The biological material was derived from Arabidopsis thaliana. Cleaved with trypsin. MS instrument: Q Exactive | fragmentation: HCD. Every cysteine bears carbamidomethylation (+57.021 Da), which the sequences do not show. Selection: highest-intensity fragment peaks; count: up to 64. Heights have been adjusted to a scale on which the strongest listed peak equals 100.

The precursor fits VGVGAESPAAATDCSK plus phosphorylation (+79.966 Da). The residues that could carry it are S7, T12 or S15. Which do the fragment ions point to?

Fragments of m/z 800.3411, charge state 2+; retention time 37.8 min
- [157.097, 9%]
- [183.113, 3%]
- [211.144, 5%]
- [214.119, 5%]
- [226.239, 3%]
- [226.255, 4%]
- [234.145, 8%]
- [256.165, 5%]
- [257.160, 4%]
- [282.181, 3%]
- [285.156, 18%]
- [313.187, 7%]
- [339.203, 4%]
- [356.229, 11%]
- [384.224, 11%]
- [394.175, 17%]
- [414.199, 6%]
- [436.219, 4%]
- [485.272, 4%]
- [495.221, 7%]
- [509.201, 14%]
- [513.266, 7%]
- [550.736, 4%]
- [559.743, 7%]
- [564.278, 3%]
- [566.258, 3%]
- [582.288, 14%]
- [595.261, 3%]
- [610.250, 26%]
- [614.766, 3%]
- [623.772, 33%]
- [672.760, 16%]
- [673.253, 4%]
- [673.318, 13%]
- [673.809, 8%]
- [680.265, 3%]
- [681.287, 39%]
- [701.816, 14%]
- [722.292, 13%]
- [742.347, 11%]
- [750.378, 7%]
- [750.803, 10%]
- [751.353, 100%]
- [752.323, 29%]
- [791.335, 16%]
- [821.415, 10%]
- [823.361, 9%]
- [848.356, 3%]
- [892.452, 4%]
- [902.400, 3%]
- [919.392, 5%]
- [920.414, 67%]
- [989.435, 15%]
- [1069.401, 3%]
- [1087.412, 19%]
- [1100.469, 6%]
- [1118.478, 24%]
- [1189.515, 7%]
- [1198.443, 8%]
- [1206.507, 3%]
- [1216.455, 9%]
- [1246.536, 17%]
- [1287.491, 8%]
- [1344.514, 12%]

So it is S7: VGVGAES(ph)PAAATDCSK. ion(s): y6 at 681.287, y7 at 752.323 and y9 at 920.414 | fits: S7 | does not fit: T12. It is S7, and not S15, that fits y6 at 681.287, y7 at 752.323 and y9 at 920.414.

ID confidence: near certain
Peaks accounted for:
- b2, 157.10
- GVG internal, 214.12
- y2, 234.15
- b3, 256.17
- GVGA internal, 285.16
- b4, 313.19
- a5, 356.23
- b5, 384.22
- y3, 394.18
- a6, 485.27
- y10-H3PO4++, 495.22
- y4, 509.20
- b6, 513.27
- y11-H3PO4++, 559.74
- b7-H3PO4, 582.29
- y12-H3PO4++, 595.26
- y5, 610.25
- y13-H3PO4++, 623.77
- y13++, 672.76
- b7, 680.27
- y6, 681.29
- y15-H3PO4++, 701.82
- y14++, 722.29
- b9-H3PO4, 750.38
- y15++, 750.80
- precursor-H3PO4++, 751.35
- y7, 752.32
- precursor-H2O++, 791.34
- b10-H3PO4, 821.42
- y8, 823.36
- b9, 848.36
- b11-H3PO4, 892.45
- y9-H2O, 902.40
- b10, 919.39
- y9, 920.41
- y10-H3PO4, 989.44
- y10-H2O, 1069.40
- y10, 1087.41
- y11-H3PO4, 1118.48
- y12-H3PO4, 1189.52
- y11-H2O, 1198.44
- b13, 1206.51
- y11, 1216.46
- y13-H3PO4, 1246.54
- y12, 1287.49
- y13, 1344.51